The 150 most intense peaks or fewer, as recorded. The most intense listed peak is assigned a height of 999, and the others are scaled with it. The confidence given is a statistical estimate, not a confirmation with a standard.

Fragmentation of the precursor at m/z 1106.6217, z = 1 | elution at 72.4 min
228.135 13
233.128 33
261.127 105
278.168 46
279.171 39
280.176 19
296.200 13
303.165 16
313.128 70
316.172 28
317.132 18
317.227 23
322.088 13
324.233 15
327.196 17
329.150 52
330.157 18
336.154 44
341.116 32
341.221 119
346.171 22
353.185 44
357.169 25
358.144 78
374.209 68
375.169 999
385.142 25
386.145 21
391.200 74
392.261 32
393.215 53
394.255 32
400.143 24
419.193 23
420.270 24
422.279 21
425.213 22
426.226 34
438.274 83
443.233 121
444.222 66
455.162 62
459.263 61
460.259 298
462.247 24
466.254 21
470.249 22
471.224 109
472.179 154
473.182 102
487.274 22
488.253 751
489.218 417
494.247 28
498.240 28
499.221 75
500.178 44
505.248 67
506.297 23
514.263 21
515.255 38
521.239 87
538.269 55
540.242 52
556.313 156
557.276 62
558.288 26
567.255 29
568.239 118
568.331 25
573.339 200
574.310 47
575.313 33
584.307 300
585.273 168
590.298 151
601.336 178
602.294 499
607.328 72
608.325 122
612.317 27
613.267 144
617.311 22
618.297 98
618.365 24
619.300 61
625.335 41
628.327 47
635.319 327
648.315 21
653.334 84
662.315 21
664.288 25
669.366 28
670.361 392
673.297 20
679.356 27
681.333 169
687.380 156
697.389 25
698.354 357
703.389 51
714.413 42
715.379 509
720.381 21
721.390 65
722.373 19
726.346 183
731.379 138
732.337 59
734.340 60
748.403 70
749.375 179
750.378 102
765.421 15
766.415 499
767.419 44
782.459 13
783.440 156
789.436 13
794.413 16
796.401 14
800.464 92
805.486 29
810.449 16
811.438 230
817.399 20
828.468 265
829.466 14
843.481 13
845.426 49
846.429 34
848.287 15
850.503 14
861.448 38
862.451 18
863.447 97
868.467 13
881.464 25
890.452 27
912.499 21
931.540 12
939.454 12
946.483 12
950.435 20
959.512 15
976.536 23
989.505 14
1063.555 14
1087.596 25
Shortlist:
1. ILNPYNLFL (99%)
Molecular formula: C55H83N11O13; Precursor mass error: -2.5 ppm; Bonds covered: 5 of 8; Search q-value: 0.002; Measured neutral mass: 1105.614 Da; Residues the ladder does not order: I1-N3, F8-L9
Annotation: 341.221 (b3), 375.169 (int. NPY), 391.200 (int. YNL), 392.261 (y3), 420.270 (b4-H2O), 438.274 (b4), 488.253 (int. LNPY), 489.218 (int. NPYN), 506.297 (y4), 538.269 (int. YNLF), 573.339 (a5), 584.307 (b5-NH3), 601.336 (b5), 635.319 (int. PYNLF), 669.366 (y5), 687.380 (a6), 697.389 (b6-H2O), 698.354 (b6-NH3), 715.379 (b6), 749.375 (y6-NH3), 750.378 (y6-NH3 13C), 766.415 (y6), 767.419 (y6 13C), 800.464 (a7), 810.449 (b7-H2O), 811.438 (b7-NH3), 828.468 (b7), 829.466 (b7 13C), 863.447 (y7-NH3), 976.536 (y8-NH3)

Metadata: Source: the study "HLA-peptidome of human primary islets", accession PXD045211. The sample comes from Homo sapiens. Recorded for this sample: material: pancreatic islets; clinical group: non-diabetic donor; treatment: none (untreated); extract: HLA class I-bound peptides (W6/32 immunoprecipitation). The analysis was done without digesting the sample with a protease. Mass spectrometer used: timsTOF SCP.